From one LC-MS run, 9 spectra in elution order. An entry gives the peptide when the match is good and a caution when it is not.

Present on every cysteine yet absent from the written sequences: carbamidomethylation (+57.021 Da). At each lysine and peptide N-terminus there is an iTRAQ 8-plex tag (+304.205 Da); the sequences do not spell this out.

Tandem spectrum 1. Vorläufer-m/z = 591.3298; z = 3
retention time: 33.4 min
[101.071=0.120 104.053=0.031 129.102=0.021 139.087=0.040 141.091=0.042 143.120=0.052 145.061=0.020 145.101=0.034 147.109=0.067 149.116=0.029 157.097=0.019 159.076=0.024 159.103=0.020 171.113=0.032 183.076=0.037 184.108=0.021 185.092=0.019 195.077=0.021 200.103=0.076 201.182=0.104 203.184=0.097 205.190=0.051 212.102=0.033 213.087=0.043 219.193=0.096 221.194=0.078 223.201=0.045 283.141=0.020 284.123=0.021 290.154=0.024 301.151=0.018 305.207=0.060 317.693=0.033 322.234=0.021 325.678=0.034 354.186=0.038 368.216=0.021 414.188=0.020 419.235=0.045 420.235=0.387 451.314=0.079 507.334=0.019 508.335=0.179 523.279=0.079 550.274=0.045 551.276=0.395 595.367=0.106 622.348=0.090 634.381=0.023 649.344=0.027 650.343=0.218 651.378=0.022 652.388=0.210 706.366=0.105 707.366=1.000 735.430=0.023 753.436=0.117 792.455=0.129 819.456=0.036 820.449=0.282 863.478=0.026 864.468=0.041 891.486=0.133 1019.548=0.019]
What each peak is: {"451.314": "y1+ +K", "508.335": "y2+ +G", "595.367": "y3+ +S", "652.388": "y4+ +G", "753.436": "y5+ +T", "420.235": "b1+ +D", "551.276": "b2+ +M", "650.343": "b3+ +V", "707.366": "b4+ +G", "820.449": "b5+ +I", "891.486": "b6+ +A", "1019.548": "b7+ +Q", "634.381": "y4-H2O+", "317.693": "y4-H2O++", "735.430": "y5-H2O+", "368.216": "y5-H2O++", "863.478": "y6-H2O+", "864.468": "y6-NH3+", "523.279": "a2+", "622.348": "a3+", "792.455": "a5+", "129.102": "int VG-CO", "145.061": "int GS", "157.097": "int VG", "159.076": "int TG", "171.113": "int GI", "200.103": "int AQ", "301.151": "int AQT", "101.071": "imm Q", "104.053": "imm M"}
Match: DMVGIAQTGSGK
Match probability: 99%
Alternatives: -
Modifications: only the fixed ones; Matched intensity: 73%; Backbone bonds with an ion: 11 of 11; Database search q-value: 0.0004

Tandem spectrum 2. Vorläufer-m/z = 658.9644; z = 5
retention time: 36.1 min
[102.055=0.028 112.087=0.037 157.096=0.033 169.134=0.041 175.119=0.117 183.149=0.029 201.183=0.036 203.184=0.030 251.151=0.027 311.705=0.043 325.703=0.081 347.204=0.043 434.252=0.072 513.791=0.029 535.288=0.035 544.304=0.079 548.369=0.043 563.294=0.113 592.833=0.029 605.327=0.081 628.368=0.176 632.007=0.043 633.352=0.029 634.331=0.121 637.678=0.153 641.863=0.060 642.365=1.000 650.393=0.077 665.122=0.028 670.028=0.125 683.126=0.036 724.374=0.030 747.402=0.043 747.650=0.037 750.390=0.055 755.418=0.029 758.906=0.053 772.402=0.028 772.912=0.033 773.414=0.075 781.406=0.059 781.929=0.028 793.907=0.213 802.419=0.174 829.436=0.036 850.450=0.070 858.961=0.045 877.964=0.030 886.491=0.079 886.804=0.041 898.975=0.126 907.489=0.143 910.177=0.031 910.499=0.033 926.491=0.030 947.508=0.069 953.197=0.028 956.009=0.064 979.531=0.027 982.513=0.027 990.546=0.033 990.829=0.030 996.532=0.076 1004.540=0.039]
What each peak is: {"175.119": "y1+ +R", "347.204": "y3+ +TA", "773.414": "y7+", "513.791": "y9++ +PR", "758.906": "y14++", "802.419": "y15++ +S", "535.288": "y15+++", "858.961": "y16++ +I", "907.489": "y17++ +P", "605.327": "y17+++", "956.009": "y18++ +P", "637.678": "y18+++", "1004.540": "y19++ +P", "670.028": "y19+++", "886.491": "y25+++", "910.177": "y26+++ +A", "953.197": "y27+++ +E", "434.252": "b1+ +E", "563.294": "b2+ +E", "634.331": "b3+ +A", "544.304": "b7++", "592.833": "b8++ +P", "642.365": "b9++ +V", "750.390": "y14-NH3++", "793.907": "y15-NH3++", "850.450": "y16-NH3++", "898.975": "y17-NH3++", "947.508": "y18-NH3++", "633.352": "b9-H2O++", "102.055": "imm E", "112.087": "imm R-NH3"}
Match: EEAPSLRPVPPPISGGGYRPRPVTETAR
Match probability: 99%
Alternatives: -
Modifications: only the fixed ones; Matched intensity: 70%; Backbone bonds with an ion: 15 of 27; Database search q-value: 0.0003

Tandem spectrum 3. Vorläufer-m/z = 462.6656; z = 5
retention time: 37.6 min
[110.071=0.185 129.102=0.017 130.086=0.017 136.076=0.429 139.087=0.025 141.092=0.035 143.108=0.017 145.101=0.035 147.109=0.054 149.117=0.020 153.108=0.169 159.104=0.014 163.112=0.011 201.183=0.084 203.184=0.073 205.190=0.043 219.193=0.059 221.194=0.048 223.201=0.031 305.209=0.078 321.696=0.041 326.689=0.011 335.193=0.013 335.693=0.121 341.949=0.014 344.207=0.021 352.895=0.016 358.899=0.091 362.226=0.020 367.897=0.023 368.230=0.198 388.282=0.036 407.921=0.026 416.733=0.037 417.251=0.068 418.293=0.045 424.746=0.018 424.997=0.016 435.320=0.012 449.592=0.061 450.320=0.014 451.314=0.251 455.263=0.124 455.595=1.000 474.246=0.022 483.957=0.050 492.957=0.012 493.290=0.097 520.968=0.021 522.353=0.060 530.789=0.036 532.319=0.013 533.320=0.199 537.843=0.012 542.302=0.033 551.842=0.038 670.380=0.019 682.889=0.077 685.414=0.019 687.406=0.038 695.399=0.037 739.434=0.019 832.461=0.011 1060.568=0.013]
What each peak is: {"451.314": "y1+ +K", "522.353": "y2+ +A", "685.414": "y3+ +Y", "416.733": "y4++ +M(+15.99)", "1060.568": "y6+ +DL", "530.789": "y6++", "418.293": "b1+ +L", "533.320": "b2+ +D", "670.380": "b3+ +H", "335.693": "b3++", "551.842": "b4++ +K", "368.230": "b4+++", "417.251": "b5+++ +F", "682.889": "b6++ +D", "455.595": "b6+++", "739.434": "b7++ +L", "493.290": "b7+++", "542.302": "b8+++ +M(+15.99)", "326.689": "b3-H2O++", "695.399": "int KFD", "832.461": "int DHKF", "110.071": "imm H", "136.076": "imm Y", "305.209": "tag ion"}
Match: LDHKFDLM(+15.99)YAK
Match probability: 99%
Alternatives: -
Modifications: oxidation on M8; Matched intensity: 68%; Backbone bonds with an ion: 10 of 10; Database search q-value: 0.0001

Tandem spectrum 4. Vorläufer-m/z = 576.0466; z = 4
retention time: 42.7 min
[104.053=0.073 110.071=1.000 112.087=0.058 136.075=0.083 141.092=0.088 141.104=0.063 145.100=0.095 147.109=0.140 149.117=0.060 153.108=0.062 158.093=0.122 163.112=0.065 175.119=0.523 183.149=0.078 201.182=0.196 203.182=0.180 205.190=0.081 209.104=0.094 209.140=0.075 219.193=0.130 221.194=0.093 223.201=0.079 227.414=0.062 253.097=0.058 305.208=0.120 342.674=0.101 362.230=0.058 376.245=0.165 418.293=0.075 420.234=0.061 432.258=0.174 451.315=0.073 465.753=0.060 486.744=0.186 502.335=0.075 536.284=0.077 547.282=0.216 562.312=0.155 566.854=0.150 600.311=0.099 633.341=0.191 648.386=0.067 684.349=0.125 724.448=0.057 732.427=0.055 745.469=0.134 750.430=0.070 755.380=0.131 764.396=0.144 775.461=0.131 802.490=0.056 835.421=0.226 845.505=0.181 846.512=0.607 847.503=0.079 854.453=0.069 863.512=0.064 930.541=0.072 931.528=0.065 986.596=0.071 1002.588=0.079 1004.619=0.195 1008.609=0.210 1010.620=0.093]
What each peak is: {"175.119": "y1+ +R", "432.258": "y4+ +VSA", "547.282": "y5+ +D", "684.349": "y6+ +H", "342.674": "y6++", "755.380": "y7+ +A", "854.453": "y8+ +V", "376.245": "b1+ +A", "562.312": "b3+ +AD", "633.341": "b4+ +A", "764.396": "b5+ +M", "835.421": "b6+ +A", "486.744": "b7++ +H", "536.284": "b8++ +V", "600.311": "b10++ +AG", "158.093": "y1-NH3+", "209.104": "int AH", "104.053": "imm M", "110.071": "imm H", "112.087": "imm R-NH3"}
Match: AADAMAHVAGFTVAHDVSAR
Match probability: 99%
Alternatives: -
Modifications: only the fixed ones; Matched intensity: 46%; Backbone bonds with an ion: 14 of 19; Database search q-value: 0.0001

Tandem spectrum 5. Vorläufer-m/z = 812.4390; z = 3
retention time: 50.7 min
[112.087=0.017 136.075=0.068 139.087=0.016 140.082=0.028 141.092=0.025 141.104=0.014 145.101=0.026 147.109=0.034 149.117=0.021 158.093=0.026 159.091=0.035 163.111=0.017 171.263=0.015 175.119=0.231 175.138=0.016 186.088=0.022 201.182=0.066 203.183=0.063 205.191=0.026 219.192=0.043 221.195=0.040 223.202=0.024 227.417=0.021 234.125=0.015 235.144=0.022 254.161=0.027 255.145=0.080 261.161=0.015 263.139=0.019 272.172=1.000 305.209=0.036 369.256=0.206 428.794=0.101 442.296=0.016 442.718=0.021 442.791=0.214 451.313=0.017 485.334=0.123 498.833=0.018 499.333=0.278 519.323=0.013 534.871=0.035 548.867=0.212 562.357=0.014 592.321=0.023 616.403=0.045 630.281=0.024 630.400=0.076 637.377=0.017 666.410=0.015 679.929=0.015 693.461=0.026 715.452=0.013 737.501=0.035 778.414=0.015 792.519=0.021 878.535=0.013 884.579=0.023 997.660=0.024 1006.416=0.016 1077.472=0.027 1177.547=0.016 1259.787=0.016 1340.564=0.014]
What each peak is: {"175.119": "y1+ +R", "272.172": "y2+ +P", "630.281": "y5+ +END", "1006.416": "y8+ +NFD", "737.501": "b1+ +K", "369.256": "b1++", "884.579": "b2+ +F", "442.791": "b2++", "997.660": "b3+ +L", "499.333": "b3++", "548.867": "b4++ +V", "1259.787": "b5+ +Y", "630.400": "b5++", "679.929": "b6++ +V", "715.452": "b7++ +A", "158.093": "y1-NH3+", "254.161": "y2-H2O+", "255.145": "y2-NH3+", "186.088": "int AN", "235.144": "int VY-CO", "263.139": "int VY", "112.087": "imm R-NH3", "136.075": "imm Y", "305.209": "tag ion"}
Match: KFLVYVANFDENDPR
Match probability: 99%
Alternatives: -
Modifications: only the fixed ones; Matched intensity: 70%; Backbone bonds with an ion: 10 of 14; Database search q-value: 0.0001

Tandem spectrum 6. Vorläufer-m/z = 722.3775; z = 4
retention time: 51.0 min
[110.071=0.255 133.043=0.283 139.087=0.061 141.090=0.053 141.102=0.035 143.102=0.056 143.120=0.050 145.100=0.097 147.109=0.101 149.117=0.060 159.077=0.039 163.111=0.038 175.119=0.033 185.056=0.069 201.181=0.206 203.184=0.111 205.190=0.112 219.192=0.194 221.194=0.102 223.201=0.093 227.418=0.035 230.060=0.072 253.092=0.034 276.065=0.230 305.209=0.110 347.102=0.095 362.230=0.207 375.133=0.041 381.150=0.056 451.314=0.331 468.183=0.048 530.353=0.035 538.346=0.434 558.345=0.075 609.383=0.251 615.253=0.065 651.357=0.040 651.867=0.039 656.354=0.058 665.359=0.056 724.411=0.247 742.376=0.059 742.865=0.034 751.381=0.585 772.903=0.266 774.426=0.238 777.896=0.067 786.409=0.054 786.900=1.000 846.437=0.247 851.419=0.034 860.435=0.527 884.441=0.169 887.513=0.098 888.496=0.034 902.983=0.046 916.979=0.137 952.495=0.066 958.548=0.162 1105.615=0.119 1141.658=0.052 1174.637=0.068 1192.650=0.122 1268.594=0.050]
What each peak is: {"451.314": "y1+ +K", "538.346": "y2+ +S", "609.383": "y3+ +A", "724.411": "y4+ +D", "884.441": "y5+ +C", "362.230": "b1+ +G", "558.345": "b3+ +PV", "774.426": "b5+ +TD", "887.513": "b6+ +L", "958.548": "b7+ +A", "1105.615": "b8+ +F", "1192.650": "b9+ +S", "665.359": "b10++ +H", "751.381": "b12++ +DG", "786.900": "b13++ +A", "860.435": "b14++ +F", "916.979": "b15++ +L", "952.495": "b16++ +A", "1174.637": "b9-H2O+", "656.354": "b10-H2O++", "742.376": "b12-H2O++", "777.896": "b13-H2O++", "851.419": "b14-H2O++", "530.353": "a3+", "159.077": "int AS", "253.092": "int HD", "276.065": "int CD", "347.102": "int CDA", "375.133": "int VCD", "381.150": "int HDGA", "110.071": "imm H", "133.043": "imm C(cam)", "305.209": "tag ion"}
Match: GPVTDLAFSHDGAFLAVCDASK
Match probability: 99%
Alternatives: -
Modifications: only the fixed ones; Matched intensity: 71%; Backbone bonds with an ion: 18 of 21; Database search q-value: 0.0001

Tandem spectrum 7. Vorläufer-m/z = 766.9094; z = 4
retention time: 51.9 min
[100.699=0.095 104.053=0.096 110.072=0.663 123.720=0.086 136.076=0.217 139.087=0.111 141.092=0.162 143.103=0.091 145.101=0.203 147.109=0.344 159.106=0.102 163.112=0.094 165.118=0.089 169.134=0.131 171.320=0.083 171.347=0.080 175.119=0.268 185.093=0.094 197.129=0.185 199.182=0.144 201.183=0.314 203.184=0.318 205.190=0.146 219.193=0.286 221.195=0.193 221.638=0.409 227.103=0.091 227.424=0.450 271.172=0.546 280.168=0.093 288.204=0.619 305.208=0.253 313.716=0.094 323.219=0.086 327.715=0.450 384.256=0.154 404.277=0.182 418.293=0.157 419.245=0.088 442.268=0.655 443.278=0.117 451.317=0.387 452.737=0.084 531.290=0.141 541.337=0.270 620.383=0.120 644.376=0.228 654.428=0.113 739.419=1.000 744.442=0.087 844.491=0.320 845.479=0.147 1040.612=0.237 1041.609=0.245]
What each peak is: {"175.119": "y1+ +R", "288.204": "y2+ +I", "531.290": "y4+ +QD", "644.376": "y5+ +I", "844.491": "y7+ +TV", "1040.612": "y9+ +PV", "442.268": "b1+ +H", "221.638": "b1++", "541.337": "b2+ +V", "271.172": "b2++", "654.428": "b3+ +I", "327.715": "b3++", "384.256": "b4++ +I", "169.134": "int PV-CO", "197.129": "int PV", "104.053": "imm M", "110.072": "imm H", "1041.609": "y9+ 13C"}
Match: HVIIIM(+15.99)TDGLHNMGGDPVTVIQDIR
Match probability: 45%
Alternatives: HVIIIMTDGLHNM(+15.99)GGDPVTVIQDIR [45%]

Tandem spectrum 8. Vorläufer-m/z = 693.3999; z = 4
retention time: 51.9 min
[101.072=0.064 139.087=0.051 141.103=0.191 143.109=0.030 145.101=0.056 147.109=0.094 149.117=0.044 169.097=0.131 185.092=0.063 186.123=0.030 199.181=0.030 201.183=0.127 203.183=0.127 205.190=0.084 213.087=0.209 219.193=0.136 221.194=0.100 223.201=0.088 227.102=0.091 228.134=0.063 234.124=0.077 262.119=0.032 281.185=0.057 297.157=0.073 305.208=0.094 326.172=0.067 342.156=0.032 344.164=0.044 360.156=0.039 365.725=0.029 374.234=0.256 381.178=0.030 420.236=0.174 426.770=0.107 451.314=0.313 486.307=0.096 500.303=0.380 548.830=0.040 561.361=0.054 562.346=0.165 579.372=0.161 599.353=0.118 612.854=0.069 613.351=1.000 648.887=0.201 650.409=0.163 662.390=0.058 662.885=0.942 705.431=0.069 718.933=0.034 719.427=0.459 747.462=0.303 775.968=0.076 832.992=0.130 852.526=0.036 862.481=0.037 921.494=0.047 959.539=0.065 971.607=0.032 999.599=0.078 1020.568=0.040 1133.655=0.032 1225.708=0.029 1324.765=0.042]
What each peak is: {"451.314": "y1+ +K", "579.372": "y2+ +Q", "650.409": "y3+ +A", "747.462": "y4+ +P", "374.234": "y4++", "862.481": "y5+ +D", "959.539": "y6+ +P", "420.236": "b1+ +D", "852.526": "b2+ +K", "426.770": "b2++", "999.599": "b3+ +F", "500.303": "b3++", "548.830": "b4++ +P", "613.351": "b5++ +E", "1324.765": "b6+ +V", "662.885": "b6++", "719.427": "b7++ +I", "775.968": "b8++ +I", "832.992": "b9++ +N", "561.361": "y2-H2O+", "562.346": "y2-NH3+", "365.725": "y4-NH3++", "971.607": "a3+", "169.097": "int PA", "185.092": "int PD-CO", "213.087": "int PD", "227.102": "int PE", "228.134": "int IN", "234.124": "int NF-CO", "262.119": "int NF", "360.156": "int FPD", "305.208": "tag ion"}
Match: DKFPEVIINFPDPAQK
Match probability: 99%
Alternatives: -
Modifications: only the fixed ones; Matched intensity: 71%; Backbone bonds with an ion: 15 of 15; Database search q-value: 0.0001

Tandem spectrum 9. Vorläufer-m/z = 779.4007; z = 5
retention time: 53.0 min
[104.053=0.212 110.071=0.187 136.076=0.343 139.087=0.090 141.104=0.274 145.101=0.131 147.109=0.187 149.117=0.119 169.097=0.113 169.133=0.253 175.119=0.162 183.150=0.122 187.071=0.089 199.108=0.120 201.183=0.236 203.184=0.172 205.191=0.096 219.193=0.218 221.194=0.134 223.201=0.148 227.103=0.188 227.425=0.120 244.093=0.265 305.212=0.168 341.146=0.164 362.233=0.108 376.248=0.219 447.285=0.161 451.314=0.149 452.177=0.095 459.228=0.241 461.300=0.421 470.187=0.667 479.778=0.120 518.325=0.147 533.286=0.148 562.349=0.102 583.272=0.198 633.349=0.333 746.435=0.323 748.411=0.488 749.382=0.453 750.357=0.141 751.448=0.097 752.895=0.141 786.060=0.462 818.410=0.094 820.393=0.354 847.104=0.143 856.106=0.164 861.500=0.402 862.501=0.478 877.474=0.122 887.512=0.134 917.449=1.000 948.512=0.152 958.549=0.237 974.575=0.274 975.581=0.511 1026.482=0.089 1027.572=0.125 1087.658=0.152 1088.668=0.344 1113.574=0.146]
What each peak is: {"175.119": "y1+ +R", "533.286": "y4+ +NPF", "820.393": "y7+ +ASE", "917.449": "y8+ +P", "459.228": "y8++", "1113.574": "y10+ +PV", "376.248": "b1+ +A", "447.285": "b2+ +A", "518.325": "b3+ +A", "633.349": "b4+ +D", "746.435": "b5+ +L", "877.474": "b6+ +M", "948.512": "b7+ +A", "786.060": "b16+++", "818.410": "b17+++ +P", "856.106": "b18+++ +L", "341.146": "int ENP", "748.411": "int AKED", "104.053": "imm M", "110.071": "imm H", "136.076": "imm Y", "305.212": "tag ion"}
Match: AAADLMAYCEAHAKEDPLLTPVPASENPFR
Match probability: 99%
Alternatives: -
Modifications: only the fixed ones; Matched intensity: 40%; Backbone bonds with an ion: 15 of 29; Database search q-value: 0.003

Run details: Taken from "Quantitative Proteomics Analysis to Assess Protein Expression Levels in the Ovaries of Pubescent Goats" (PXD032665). Biological source: Capra hircus. Sample details: strain: Anhui white goat; material: ovary; itraq mix: prepubertal and pubertal ovaries. The protease used was trypsin. MS used: Q Exactive HF.